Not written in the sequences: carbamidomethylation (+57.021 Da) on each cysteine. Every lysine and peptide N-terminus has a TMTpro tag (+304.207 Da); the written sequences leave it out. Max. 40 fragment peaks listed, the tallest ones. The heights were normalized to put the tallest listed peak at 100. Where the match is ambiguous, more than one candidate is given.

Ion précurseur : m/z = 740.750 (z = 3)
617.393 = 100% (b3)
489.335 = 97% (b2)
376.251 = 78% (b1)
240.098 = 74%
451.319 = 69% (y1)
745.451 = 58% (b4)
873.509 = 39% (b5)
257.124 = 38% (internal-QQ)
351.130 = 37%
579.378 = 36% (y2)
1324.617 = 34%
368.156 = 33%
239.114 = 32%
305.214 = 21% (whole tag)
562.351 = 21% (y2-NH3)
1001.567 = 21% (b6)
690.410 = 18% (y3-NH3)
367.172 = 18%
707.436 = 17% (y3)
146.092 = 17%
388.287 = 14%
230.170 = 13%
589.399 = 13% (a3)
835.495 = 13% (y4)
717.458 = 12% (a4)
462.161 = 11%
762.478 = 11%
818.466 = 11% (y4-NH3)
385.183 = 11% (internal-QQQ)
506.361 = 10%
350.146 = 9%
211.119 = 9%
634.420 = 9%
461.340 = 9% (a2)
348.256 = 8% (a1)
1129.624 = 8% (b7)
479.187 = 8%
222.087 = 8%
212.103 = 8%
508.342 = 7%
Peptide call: ALQQQQQQQQQQK
Confidence in the match: 99%
Molecular formula: C81[13C]14H160N26[15N]4O30
Monoisotopic mass: 2219.2268 Da
Bonds covered: 11 of 12
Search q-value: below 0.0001
Organism: Mus musculus

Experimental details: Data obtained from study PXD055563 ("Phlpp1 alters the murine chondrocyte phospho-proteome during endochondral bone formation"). The sample comes from Mus musculus. The sample: material: chondrocytes; extract: total protein (unenriched); fraction: 05. Proteolysis: trypsin. Which instrument? Orbitrap Fusion Lumos.